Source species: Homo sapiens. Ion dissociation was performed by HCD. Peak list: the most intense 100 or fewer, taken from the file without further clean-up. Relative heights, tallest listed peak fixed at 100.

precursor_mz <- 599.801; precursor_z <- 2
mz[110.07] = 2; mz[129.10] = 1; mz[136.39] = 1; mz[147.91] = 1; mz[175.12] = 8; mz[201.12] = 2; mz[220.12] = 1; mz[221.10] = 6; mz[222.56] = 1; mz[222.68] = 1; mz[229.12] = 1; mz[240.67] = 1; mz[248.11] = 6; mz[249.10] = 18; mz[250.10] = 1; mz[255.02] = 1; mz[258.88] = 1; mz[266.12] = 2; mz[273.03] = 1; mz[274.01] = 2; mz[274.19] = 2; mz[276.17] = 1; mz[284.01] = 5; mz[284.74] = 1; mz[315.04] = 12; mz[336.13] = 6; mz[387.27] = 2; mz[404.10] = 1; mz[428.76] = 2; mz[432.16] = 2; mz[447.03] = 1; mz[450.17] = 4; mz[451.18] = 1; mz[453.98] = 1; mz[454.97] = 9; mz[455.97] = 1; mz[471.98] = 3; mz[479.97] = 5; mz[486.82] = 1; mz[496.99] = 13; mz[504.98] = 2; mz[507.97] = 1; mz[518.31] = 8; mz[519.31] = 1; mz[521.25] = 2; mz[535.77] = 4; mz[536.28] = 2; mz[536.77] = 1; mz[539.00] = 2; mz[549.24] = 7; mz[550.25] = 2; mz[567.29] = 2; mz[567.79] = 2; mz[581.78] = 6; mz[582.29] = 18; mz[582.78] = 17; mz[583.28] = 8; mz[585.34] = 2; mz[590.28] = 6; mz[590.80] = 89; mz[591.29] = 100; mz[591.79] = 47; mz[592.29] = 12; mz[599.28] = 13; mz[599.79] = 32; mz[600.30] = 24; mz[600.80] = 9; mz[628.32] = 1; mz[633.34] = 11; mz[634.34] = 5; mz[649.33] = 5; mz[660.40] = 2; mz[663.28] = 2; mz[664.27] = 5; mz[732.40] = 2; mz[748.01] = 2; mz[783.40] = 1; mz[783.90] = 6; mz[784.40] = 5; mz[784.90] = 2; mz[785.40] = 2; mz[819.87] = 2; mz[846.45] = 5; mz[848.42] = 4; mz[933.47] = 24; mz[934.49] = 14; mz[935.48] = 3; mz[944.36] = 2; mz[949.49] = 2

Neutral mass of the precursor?
Applying (m/z − 1.00728) × 2 yields 1197.587 Da.

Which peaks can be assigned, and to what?
y1 175.12 | y2 274.19 | y3 387.27 | y4 518.31 | y5 633.34 | y6 732.40 | y7 846.45 | y8 933.47 | y9++ 535.77 | b2 266.12 | b2-H2O 248.11 | b2-NH3 249.10 | b3-NH3 336.13 | b4-NH3 450.17 | b5-NH3 549.24 | b6-H2O 663.28 | b6-NH3 664.27 | p-H2O++ 590.80 | p-NH3++ 591.29 | immonium H 110.07 | b2-NH3 13C 250.10 | b4-NH3 13C 451.18 | y4 13C 519.31 | b5-NH3 13C 550.25 | p-NH3++ 13C 591.79 | p-NH3++ 13C2 592.29 | y5 13C 634.34

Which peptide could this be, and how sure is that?
#1 QHSNVDMLVR - 0.99

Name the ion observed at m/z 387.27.
The m/z 387.27 peak is y3, meaning the last 3 residues (LVR), charge 1+.